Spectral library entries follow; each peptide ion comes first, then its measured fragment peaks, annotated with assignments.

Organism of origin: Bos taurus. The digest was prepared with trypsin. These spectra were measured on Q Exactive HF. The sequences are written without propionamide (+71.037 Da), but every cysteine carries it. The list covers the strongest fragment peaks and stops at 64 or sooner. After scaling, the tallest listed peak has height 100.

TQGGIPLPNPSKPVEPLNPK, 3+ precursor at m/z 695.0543
147.113 11 y1
159.077 10
160.190 9
175.118 21
185.092 12 int. PS
186.087 11 int. QG
186.123 18
195.076 27
197.128 12 int. PV
203.103 12
211.143 13 int. IP
212.102 36 b2-H2O
212.963 31
214.118 10
218.702 10
218.731 10
228.134 13 int. LN
230.113 79 b2
244.165 34 y2
303.563 12
309.118 10
310.517 9
311.168 9
313.186 26 int. PSK
326.547 11
327.938 10
344.156 17 b4
358.206 14 y3
376.197 11
397.146 12
429.244 22 a5
439.229 10 b5-H2O
440.217 9 b5-NH3
456.276 10
457.238 13 b5
510.230 14
512.235 12
524.278 16 int. PNPSK
568.340 25 y5
603.343 25 y11^2+
700.382 16 y13-NH3^2+
708.894 87 y13^2+
747.834 12
756.334 27
778.388 13
779.392 14
780.377 12
813.962 100 y15^2+
814.955 15
878.457 13 b9
893.507 55 y8
927.524 40 y18^2+
1046.455 20
1173.646 11
1205.684 26 y11
1368.514 11
1416.761 21 y13
Estimated probability: 99%

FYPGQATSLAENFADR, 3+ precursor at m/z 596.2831
129.102 25
130.086 13
136.075 87 Y immonium
147.113 11
155.082 14 int. PG
157.134 7
173.129 7 int. SL-CO
175.118 49 y1
185.164 9
187.143 32
197.129 7
201.123 19 int. SL
207.111 7
215.139 18
226.115 7
249.160 6
260.195 9
283.142 100 a2
283.852 6
290.143 10 y2
303.558 9
311.137 18 b2
314.673 27
334.175 7
354.177 15 int. PGQA
361.182 36 y3
406.190 8
437.212 10
458.004 7
472.352 7
475.221 7
508.248 16 y4
519.270 11
524.245 7
531.285 19
588.309 7
622.293 37 y5
628.340 39
632.355 13
655.345 8
664.304 7 b6
689.356 12
708.340 7
721.843 6
733.331 11 y6-H2O
734.319 7
735.843 7
736.336 10
739.351 6
751.337 32 y6
761.363 11
765.342 8 b7
799.533 9
802.437 9
818.438 11
822.374 47 y7
831.386 8
834.369 6 b8-H2O
975.523 7
976.513 17
977.488 7
1022.484 17 y9
1123.545 8 y10
1177.584 7
Estimated probability: 99%

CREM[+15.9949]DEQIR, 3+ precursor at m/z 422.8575
101.071 7 Q immonium
102.056 21 E immonium
104.017 64
110.072 7
116.071 5
129.102 15
130.032 9
130.086 6
147.059 6 a1
147.113 22
158.093 7 y1-NH3
175.119 35 y1
212.959 6
245.076 5
249.098 16
249.160 6
260.198 5
267.109 32
288.203 24 y2
293.643 7
304.120 4 b4^2+
306.120 27
314.129 9 b2-NH3
322.152 7
324.087 4
324.131 100
329.635 9
331.154 6 b2
359.200 9
361.634 10 b5^2+
366.681 4
371.691 4
377.195 27
380.161 7
384.174 4
385.650 5
394.159 5
395.204 31
395.522 11
398.251 6 y3-H2O
399.234 10 y3-NH3
401.526 11 prec-CH4SO^3+
405.188 10
416.262 42 y3
432.202 9 a3
460.199 21 b3
487.196 5
510.268 6
527.293 20 y4-H2O
528.280 4 y4-NH3
532.762 5
533.253 9
538.234 4
541.765 18
545.305 19 y4
546.757 4 y8^2+
564.760 7
573.762 24
602.222 6
625.293 5
658.259 6 b5-CH4SO
660.334 17 y5
661.321 6
722.260 9 b5
Estimated probability: 99%

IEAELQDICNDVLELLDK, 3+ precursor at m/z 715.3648
169.097 9
175.119 10
197.129 10
199.181 100
201.087 9
201.124 12
212.104 11
215.139 26 a2
227.176 26
229.118 9
233.166 11
242.149 12
243.134 29 b2
244.094 9
256.130 12
262.139 19 y2
282.182 9
291.168 12
302.098 23
303.560 13
314.171 13 b3
327.130 9
342.200 9 int. VLE
357.178 8 int. LQD
373.136 22
375.224 15 y3
404.125 14 int. CND
425.201 9 b4-H2O
442.158 10
443.212 23 b4
444.172 10
488.308 15 y4
513.191 9
529.310 22
531.205 8
556.296 10 b5
600.346 29
608.343 24
617.355 20 y5
684.356 8 b6
693.403 22
693.903 22
730.436 36 y6
732.399 10
736.918 15
737.417 15
745.401 32
772.432 10
799.380 27 b7
829.496 16 y7
858.492 19
912.467 11 b8
944.529 19 y8
958.502 11
1005.552 41
1058.572 25 y9
1104.625 26
1105.612 19
1217.695 14
1218.717 9
1232.623 25 y10
1385.800 40
1472.830 13
1473.818 13
Estimated probability: 99%